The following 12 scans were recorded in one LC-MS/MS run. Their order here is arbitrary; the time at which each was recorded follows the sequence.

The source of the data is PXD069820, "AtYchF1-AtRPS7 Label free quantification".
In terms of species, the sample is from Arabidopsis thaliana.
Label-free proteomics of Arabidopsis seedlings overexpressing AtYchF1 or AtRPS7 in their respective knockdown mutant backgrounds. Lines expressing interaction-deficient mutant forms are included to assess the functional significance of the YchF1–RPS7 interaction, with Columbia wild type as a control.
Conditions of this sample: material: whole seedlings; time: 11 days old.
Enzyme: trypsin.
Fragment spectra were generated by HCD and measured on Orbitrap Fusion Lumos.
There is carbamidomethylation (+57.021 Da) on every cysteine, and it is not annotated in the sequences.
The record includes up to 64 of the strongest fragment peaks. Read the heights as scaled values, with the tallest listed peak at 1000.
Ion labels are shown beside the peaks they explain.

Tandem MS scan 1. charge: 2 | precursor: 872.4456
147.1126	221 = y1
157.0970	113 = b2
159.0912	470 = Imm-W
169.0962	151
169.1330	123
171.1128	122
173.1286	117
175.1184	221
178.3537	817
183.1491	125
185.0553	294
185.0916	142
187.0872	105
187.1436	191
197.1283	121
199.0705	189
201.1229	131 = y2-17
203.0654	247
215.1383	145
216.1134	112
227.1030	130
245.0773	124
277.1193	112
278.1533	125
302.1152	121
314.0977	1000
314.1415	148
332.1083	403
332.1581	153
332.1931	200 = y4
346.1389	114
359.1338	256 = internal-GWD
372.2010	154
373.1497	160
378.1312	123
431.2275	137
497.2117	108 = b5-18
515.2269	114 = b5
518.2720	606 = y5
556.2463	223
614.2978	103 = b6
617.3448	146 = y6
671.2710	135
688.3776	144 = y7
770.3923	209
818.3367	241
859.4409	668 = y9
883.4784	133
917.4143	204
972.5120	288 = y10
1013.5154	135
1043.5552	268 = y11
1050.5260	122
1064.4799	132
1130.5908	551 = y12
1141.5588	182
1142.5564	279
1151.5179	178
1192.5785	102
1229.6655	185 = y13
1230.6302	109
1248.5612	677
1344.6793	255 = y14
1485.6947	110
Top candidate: GVGWDVSAIGNAVWGGAK
Probability: 99%
Apparently also in the isolation window: DSEYPSFVFDDYMK/2 at m/z 871.87, with b2 (203.0654), y2 (278.1533), b3 (332.1083), y4 (556.2463), y5 (671.2710), y6 (818.3367), y8 (1064.4799), y10 (1248.5612)
tR = 58.1 min

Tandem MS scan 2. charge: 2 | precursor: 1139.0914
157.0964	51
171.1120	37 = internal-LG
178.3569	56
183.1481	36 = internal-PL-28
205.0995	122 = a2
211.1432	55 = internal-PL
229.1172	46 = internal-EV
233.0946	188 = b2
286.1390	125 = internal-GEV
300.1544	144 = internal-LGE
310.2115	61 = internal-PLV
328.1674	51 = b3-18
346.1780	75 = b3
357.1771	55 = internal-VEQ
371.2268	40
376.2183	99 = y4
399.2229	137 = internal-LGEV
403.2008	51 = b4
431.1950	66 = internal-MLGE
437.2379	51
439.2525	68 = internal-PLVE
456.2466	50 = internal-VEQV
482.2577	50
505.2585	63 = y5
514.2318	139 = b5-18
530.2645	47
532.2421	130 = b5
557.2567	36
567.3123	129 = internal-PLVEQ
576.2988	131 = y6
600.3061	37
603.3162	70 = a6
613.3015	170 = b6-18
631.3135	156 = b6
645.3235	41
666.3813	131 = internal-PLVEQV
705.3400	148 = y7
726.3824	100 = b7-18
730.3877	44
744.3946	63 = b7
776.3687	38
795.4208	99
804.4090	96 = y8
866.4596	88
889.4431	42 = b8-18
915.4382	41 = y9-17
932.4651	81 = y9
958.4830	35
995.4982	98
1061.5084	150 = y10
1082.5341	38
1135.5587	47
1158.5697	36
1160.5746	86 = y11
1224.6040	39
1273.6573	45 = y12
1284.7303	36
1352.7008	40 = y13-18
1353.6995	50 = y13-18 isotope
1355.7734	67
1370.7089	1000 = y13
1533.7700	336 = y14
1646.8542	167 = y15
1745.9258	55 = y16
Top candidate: TMLGEVLYPLVEQVEAESAAK
Probability: 99%
tR = 62.5 min

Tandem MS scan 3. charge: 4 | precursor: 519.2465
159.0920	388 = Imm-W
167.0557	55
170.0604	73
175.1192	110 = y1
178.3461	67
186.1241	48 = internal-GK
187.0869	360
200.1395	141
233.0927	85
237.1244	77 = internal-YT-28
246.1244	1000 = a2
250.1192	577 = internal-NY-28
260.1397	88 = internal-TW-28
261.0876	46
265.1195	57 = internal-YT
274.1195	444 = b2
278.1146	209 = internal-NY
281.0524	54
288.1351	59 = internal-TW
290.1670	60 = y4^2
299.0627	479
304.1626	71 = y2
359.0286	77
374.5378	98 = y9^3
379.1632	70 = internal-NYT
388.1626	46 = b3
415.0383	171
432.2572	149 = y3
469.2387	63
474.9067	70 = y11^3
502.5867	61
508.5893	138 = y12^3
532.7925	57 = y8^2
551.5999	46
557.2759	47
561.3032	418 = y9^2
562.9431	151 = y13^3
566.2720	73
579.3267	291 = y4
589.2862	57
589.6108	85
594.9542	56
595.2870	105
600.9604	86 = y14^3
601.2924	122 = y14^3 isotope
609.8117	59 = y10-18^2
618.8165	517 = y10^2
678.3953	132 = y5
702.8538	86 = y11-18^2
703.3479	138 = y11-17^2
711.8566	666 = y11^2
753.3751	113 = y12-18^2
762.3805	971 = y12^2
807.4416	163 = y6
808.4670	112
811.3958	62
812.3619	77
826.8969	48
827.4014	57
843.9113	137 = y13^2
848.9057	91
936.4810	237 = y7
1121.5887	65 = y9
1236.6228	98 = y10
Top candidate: SWNYTWDGKEEVFKER
Probability: 99%
tR = 35.5 min

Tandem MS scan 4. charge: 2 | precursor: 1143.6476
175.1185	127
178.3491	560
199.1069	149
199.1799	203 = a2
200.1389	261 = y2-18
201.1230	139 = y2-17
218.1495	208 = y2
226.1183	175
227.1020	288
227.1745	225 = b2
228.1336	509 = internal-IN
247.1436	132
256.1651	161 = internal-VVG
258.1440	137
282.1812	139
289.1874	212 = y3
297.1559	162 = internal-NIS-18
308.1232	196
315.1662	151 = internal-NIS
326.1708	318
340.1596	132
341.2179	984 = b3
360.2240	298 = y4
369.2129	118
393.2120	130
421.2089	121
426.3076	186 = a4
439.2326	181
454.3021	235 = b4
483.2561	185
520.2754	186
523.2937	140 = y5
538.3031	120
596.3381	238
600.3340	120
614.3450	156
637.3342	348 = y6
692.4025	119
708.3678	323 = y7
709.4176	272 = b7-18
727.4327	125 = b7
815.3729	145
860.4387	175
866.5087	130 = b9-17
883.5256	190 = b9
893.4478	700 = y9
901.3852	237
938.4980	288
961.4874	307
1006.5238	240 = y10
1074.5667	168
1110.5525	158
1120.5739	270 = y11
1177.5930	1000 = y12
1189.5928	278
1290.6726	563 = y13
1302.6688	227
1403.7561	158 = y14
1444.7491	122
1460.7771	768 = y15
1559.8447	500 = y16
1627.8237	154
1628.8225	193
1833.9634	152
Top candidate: IINISSVVGLIGNIGQANYAAAK
Probability: 99%
tR = 61.9 min

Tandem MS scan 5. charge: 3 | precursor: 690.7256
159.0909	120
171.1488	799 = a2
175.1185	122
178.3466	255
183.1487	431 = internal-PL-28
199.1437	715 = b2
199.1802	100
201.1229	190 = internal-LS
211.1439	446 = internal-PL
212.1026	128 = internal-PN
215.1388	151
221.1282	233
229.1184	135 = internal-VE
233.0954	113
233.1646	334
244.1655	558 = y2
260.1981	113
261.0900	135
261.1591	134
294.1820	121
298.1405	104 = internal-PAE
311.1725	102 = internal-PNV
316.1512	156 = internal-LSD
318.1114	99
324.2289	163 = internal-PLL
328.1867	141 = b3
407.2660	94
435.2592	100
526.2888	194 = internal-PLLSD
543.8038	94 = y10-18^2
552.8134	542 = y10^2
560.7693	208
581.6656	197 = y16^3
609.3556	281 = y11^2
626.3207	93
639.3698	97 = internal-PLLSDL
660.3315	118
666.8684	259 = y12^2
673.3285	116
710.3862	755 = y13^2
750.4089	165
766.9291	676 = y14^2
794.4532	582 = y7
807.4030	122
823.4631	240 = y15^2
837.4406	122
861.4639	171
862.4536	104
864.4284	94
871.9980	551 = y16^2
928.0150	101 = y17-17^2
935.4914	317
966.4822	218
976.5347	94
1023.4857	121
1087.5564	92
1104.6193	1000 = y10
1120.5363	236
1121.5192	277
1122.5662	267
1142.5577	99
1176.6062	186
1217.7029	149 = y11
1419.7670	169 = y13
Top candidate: VVEPLLSDLPNVPRPAEPK
Probability: 99%
tR = 49.5 min

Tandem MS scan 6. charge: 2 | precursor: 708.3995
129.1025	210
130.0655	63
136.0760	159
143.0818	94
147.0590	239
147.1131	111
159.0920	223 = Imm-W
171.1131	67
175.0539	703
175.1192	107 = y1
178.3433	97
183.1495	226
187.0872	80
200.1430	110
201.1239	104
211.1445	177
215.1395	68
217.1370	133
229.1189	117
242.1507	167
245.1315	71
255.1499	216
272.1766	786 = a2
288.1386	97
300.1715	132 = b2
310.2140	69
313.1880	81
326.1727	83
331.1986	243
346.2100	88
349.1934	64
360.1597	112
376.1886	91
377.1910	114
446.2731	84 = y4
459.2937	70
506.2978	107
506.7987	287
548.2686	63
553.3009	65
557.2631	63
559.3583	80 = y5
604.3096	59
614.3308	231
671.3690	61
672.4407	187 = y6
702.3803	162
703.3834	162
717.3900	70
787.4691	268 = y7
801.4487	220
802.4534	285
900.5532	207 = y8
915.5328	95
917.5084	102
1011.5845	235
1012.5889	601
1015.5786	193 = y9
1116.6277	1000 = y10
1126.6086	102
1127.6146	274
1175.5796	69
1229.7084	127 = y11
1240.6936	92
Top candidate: WITDLDLLTGLR
Probability: 99%
tR = 61.1 min

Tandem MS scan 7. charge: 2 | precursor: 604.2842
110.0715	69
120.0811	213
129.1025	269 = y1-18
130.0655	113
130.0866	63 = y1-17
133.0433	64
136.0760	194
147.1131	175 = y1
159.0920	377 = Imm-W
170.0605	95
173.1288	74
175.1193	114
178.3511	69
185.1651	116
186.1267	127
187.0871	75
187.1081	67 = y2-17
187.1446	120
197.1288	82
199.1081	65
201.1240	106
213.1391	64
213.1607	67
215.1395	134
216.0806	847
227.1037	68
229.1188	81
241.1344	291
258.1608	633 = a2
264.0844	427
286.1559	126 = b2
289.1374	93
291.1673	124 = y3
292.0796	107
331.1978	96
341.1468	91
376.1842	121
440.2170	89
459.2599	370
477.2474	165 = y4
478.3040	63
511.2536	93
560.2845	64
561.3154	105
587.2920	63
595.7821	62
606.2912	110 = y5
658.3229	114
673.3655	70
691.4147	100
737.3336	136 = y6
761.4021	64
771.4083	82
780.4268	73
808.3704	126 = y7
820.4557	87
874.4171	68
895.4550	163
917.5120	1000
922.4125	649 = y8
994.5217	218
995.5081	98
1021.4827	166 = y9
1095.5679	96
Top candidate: WVNAMEWSGK
Probability: 99%
Apparently also in the isolation window: CMPENVAFLK/2 at m/z 604.79, with b2 (292.0796), y4 (478.3040), y6 (691.4147), y7 (820.4557), y8 (917.5120)
tR = 37.9 min

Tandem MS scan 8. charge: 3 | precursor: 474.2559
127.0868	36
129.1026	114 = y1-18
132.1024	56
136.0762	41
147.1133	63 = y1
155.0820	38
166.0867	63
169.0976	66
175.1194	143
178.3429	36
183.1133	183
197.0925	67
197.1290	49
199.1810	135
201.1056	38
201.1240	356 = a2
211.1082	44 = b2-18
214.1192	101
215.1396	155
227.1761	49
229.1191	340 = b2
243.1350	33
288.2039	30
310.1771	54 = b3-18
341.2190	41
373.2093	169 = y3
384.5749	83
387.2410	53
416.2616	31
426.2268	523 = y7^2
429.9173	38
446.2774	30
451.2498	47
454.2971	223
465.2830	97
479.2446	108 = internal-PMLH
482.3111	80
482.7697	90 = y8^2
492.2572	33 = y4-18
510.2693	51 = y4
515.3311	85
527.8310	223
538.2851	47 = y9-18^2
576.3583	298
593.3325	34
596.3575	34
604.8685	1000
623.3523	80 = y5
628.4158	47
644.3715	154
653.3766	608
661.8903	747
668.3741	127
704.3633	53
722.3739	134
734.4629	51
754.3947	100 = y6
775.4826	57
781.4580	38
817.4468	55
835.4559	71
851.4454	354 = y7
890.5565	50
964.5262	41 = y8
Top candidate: EVVELPMLHPEK
Probability: 99%
Apparently also in the isolation window: LLEKDAFL/2 at m/z 474.77, with y1 (132.1024), b2 (227.1761), y5 (593.3325), y6 (722.3739), b7 (817.4468), y7 (835.4559)
tR = 40.3 min

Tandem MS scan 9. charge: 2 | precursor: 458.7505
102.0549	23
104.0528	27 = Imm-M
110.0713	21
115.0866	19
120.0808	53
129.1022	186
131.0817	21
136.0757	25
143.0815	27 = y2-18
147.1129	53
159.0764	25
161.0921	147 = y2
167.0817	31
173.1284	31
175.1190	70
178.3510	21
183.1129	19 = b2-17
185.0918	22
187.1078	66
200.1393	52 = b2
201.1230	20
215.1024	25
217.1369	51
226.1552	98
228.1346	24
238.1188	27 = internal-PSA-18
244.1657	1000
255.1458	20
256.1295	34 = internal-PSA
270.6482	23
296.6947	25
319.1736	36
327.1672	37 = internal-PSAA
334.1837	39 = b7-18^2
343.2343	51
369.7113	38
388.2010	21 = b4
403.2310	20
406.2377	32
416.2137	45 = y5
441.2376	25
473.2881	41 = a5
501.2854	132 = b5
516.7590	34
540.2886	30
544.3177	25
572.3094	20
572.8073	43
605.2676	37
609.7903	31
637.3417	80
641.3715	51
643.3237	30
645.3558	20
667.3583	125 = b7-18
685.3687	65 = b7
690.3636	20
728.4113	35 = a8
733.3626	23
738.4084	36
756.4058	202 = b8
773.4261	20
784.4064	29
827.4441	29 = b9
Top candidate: KAGMIPSAAA
Probability: 99%
Apparently also in the isolation window: KFTSEFPHVER/3 at m/z 459.57, with y1 (175.1190), y3 (403.2310), y4 (540.2886), y5 (637.3417), y6 (784.4064)
tR = 19.4 min

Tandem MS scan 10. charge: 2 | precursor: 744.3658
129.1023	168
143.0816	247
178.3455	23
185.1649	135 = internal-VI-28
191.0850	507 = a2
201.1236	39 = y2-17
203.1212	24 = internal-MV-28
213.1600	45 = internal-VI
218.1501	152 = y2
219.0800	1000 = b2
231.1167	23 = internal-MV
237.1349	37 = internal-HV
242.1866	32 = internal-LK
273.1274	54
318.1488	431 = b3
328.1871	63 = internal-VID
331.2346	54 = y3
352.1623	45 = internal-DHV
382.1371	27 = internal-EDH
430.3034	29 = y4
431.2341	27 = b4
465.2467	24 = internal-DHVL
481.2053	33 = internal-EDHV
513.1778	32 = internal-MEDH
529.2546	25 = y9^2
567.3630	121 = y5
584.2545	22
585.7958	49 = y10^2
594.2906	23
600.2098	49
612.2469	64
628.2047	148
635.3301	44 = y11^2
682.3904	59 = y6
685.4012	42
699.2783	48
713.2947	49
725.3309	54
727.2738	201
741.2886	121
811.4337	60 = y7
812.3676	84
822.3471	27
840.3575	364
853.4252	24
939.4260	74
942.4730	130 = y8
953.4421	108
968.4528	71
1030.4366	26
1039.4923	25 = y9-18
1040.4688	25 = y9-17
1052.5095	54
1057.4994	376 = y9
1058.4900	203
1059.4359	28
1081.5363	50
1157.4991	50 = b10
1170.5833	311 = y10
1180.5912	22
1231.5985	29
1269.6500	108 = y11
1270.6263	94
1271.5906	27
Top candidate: SMVIDMEDHVLKA
Probability: 99%
tR = 41.9 min

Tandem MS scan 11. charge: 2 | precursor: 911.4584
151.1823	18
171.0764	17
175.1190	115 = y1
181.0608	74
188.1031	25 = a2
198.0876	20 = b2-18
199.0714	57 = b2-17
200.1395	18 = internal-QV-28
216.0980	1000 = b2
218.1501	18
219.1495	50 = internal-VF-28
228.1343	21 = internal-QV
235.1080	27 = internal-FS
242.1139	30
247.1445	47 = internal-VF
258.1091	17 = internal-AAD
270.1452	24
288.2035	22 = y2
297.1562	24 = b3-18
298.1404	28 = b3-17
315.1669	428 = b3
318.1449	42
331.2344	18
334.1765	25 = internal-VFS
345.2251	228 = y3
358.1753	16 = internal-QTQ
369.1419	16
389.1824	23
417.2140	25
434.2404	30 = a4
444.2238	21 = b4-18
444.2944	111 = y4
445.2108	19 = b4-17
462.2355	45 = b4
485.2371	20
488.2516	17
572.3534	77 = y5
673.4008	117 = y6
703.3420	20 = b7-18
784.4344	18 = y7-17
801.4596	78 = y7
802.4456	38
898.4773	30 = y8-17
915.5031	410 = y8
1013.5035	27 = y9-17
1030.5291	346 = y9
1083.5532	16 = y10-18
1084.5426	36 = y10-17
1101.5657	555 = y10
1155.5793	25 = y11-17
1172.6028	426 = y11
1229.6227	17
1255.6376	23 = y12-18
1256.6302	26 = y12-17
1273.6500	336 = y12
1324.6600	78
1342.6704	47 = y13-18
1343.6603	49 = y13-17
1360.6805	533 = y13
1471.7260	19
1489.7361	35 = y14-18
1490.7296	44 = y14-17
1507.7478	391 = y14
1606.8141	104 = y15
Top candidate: SQVFSTAADNQTQVGIR
Probability: 99%
tR = 31.0 min

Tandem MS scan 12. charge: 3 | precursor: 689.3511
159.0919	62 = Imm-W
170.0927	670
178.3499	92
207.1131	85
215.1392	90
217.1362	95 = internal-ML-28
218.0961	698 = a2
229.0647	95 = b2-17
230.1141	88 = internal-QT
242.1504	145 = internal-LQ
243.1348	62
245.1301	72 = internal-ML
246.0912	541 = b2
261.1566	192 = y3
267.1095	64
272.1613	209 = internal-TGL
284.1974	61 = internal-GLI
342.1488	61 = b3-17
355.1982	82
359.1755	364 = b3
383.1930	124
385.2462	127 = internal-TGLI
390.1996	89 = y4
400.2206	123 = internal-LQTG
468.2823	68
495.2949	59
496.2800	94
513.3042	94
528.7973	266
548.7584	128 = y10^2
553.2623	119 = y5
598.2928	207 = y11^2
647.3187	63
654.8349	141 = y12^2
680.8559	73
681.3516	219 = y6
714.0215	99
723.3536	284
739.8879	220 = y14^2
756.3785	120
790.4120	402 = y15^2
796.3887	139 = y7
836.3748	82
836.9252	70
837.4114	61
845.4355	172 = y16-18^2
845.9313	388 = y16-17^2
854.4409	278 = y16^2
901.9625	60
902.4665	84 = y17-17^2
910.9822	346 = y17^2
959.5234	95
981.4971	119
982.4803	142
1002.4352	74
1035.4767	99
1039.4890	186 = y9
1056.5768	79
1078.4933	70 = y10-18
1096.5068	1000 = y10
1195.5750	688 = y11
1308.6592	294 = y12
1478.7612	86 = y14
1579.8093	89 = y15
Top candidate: NMLQTGLIVGGWDKYEGGK
Probability: 99%
tR = 51.0 min